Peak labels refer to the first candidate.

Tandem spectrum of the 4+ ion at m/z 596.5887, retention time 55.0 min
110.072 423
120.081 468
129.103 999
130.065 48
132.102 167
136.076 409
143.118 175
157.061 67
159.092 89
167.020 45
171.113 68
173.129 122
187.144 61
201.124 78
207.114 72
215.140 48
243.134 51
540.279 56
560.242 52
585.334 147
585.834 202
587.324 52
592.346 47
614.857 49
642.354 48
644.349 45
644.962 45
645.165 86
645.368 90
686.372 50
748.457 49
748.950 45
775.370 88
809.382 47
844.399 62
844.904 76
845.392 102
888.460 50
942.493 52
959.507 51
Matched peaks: 775.370 y6, 888.460 y7, 959.507 y8, 171.113 b2, 748.457 b14 2+, 143.118 a2, 110.072 imm(H), 120.081 imm(F)
Match: GLKSGLKKQELLEALTKHFQD (toss-up, 60%) / something unlisted (toss-up, 40%)
Observed mass: 2382.326 Da

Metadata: The study's record names Escherichia coli and Homo sapiens. Conditions of this sample: strain: A549; material: cells. No protease digestion was performed before the peptides were measured. Setup: Orbitrap Exploris 480, HCD.